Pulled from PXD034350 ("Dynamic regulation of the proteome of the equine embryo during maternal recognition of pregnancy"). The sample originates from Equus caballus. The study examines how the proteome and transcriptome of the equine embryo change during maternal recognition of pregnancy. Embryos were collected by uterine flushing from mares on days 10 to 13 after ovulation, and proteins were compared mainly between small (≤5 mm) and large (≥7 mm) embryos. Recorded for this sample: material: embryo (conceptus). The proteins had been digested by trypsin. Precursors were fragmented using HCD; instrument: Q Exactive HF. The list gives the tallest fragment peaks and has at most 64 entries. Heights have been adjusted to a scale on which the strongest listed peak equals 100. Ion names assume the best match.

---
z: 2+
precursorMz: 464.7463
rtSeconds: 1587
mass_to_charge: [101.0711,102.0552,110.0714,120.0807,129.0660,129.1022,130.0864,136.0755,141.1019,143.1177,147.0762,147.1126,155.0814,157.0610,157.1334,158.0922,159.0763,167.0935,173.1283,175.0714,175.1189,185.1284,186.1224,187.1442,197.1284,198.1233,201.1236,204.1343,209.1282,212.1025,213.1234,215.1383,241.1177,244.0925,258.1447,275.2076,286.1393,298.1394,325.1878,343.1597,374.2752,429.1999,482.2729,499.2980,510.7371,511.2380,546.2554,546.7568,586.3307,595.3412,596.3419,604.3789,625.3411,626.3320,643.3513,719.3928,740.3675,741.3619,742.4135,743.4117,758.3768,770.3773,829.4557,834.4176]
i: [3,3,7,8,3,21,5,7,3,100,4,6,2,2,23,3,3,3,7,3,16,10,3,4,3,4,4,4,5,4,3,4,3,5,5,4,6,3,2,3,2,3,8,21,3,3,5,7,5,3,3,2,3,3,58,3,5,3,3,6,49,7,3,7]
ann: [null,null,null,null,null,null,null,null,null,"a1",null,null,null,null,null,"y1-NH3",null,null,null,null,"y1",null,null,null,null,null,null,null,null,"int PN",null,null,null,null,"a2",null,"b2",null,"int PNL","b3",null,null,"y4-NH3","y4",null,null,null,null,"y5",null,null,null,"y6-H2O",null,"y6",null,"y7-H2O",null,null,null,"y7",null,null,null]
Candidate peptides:
  (cam)-IDGSPNLR	80%
Neutral mass: 927.478 Da